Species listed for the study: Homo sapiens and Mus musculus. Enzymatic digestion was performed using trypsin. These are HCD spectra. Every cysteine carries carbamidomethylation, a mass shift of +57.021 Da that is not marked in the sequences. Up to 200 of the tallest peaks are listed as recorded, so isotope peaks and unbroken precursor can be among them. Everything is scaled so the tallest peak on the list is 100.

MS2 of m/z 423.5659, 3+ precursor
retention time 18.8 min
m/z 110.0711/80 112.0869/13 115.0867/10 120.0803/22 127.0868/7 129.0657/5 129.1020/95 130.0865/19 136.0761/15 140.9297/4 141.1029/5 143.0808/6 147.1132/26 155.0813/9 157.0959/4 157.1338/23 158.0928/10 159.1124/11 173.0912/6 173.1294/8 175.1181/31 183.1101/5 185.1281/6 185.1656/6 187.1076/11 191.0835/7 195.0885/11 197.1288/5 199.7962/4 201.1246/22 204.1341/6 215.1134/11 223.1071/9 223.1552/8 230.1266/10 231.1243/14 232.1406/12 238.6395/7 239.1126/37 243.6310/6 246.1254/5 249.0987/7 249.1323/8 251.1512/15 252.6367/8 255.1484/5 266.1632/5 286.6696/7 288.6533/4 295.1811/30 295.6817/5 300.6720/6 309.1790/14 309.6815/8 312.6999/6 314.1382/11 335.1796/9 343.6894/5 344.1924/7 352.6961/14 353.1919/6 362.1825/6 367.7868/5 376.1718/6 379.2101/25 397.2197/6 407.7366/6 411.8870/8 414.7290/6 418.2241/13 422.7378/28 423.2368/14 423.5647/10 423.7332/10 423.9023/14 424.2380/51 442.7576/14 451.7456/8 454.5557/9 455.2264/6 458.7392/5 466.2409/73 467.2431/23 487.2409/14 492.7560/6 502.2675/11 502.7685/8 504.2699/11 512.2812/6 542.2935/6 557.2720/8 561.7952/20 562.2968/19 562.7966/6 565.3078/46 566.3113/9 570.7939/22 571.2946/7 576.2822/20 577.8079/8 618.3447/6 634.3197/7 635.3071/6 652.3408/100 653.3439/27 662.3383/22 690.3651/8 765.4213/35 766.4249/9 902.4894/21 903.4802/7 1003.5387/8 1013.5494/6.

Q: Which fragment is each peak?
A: 175.1181: y1 | 232.1406: y2 | 379.2101: y3 | 466.2409: y4 | 565.3078: y5 | 652.3408: y6 | 765.4213: y7 | 902.4894: y8 | 451.7456: y8++ | 1003.5387: y9 | 502.2675: y9++ | 335.1796: y9+++ | 570.7939: y10++ | 266.1632: b2 | 504.2699: b4 | 252.6367: b4++ | 309.1790: b5++ | 352.6961: b6++ | 158.0928: y1-NH3 | 215.1134: y2-NH3 | 362.1825: y3-NH3 | 634.3197: y6-H2O | 635.3071: y6-NH3 | 561.7952: y10-H2O++ | 249.1323: b2-NH3 | 487.2409: b4-NH3 | 243.6310: b4-H2O++ | 300.6720: b5-NH3++ | 343.6894: b6-H2O++ | 423.5647: precursor+++ | 159.1124: int. SV-CO | 173.1294: int. LS-CO | 187.1076: int. SV | 201.1246: int. LS | 223.1552: int. HL-CO | 239.1126: int. HT | 251.1512: int. HL | 376.1718: int. HTH | 110.0711: Imm-H | 112.0869: Imm-R-NH3 | 120.0803: Imm-F | 309.6815: b5++ iso1 | 423.9023: precursor+++ iso1 | 467.2431: y4 iso1 | 502.7685: y9++ iso1 | 562.2968: y10-H2O++ iso1 | 562.7966: y10-H2O++ iso2 | 566.3113: y5 iso1 | 571.2946: y10++ iso1 | 653.3439: y6 iso1 | 766.4249: y7 iso1

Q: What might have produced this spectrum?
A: KHTHLSVSFGR
Certainty: 99%
Other candidates: nothing close